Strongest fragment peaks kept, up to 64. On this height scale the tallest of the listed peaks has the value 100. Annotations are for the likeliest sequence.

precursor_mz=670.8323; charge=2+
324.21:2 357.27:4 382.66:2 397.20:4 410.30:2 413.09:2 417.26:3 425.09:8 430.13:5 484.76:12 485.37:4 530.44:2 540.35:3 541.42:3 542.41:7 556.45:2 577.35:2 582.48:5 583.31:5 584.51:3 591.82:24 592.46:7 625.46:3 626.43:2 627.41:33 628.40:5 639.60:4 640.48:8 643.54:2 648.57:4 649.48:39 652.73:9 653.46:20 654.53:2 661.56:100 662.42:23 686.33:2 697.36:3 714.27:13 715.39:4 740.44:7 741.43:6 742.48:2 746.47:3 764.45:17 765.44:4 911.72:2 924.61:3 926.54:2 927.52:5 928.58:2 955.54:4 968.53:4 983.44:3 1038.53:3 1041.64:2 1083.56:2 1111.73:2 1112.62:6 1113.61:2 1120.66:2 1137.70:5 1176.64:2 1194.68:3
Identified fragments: [(417.26, "y4"), (627.41, "y6 +PL"), (764.45, "y7 +H"), (968.53, "y9 +GF"), (484.76, "y9++"), (1083.56, "y10 +D"), (542.41, "y10++"), (591.82, "y11++ +V"), (430.13, "b4"), (714.27, "b6 +FH"), (1038.53, "b9 +PLN"), (1194.68, "b11 +VG"), (746.47, "y7-H2O"), (661.56, "parent-H2O++"), (628.40, "y6 isotope"), (715.39, "b6 isotope"), (765.44, "y7 isotope")]
What it could be:
1. (carb)-DVDGFHPLNVGK (85%)
PTMs: carbamylation on the N-terminus
Chemical formula: C59H89N17O19
Calculated monoisotopic mass: 1339.6521 Da
Mass error: -1.5 ppm
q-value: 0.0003
Protein match: Bifunctional protein FolD (folD, P54382)
Position in protein: 118-129
Order taken from the database: P7-L8, V10-G11

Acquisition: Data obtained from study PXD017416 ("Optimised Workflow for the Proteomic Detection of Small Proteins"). Sample: Bacillus subtilis subsp. subtilis str. 168. The sample: strain: 168 trp+; material: cells; extract: Lys-C digest; method: LTQ Orbitrap Elite, CID. Peptide fragmentation: CID. Fragment tolerance: 0.5 m/z.